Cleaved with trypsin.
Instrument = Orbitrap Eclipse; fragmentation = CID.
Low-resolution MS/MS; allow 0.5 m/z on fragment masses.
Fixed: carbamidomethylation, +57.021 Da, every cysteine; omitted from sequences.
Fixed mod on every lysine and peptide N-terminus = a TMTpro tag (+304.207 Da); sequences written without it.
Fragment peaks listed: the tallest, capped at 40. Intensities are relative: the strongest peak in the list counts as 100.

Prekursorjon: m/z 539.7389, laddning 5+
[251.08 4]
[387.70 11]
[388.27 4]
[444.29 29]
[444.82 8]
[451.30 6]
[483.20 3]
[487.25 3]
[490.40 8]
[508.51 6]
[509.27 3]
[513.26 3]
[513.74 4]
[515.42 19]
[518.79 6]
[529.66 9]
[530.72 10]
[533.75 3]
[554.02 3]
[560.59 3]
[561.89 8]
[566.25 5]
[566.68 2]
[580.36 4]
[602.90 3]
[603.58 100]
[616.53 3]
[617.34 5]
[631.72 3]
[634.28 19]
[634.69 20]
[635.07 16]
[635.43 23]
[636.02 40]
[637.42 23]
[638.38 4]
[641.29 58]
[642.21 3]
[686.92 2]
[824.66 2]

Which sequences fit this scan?
AKLDKPLEIHGEK (99%)

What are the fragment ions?
603.58 = b8+++, 641.29 = b9+++, 444.29 = y5++, 637.42 = y3, 387.70 = y4++, 451.30 = y1, 580.36 = y2, 638.38 = y3 isotope

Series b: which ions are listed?
b8 and b9.

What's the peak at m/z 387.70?
The peak at m/z 387.70 is assigned to y4++, which represents the last 4 residues (HGEK), charge 2+.

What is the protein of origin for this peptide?
Conserved membrane protein in copper uptake, YcnI (KY5_3980, A0A291QBQ3), residues 89 to 101.